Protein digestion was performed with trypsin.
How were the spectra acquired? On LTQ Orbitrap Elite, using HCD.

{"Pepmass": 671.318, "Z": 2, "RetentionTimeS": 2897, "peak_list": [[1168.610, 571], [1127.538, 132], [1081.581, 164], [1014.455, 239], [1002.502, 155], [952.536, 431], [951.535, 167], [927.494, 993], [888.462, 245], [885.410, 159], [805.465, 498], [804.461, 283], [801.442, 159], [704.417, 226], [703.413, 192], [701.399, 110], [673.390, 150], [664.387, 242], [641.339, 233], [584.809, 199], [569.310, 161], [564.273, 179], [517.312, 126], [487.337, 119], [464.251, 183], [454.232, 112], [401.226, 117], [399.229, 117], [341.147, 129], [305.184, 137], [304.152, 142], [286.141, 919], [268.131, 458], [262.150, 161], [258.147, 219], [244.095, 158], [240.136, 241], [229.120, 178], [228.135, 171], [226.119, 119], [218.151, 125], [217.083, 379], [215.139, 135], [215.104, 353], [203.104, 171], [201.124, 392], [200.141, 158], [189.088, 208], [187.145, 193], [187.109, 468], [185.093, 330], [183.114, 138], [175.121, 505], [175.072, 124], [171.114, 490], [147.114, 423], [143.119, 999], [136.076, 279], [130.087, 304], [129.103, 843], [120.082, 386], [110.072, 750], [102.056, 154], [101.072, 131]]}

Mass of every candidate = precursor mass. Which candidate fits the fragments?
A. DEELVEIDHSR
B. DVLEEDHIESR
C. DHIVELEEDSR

Answer: B

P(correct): 99%
Fragment matches: 175.121 [y1], 262.150 [y2], 641.339 [y5], 885.410 [y7], 1014.455 [y8], 1127.538 [y9], 564.273 [y9^2], 215.104 [b2], 187.109 [a2], 102.056 [immonium E], 110.072 [immonium H]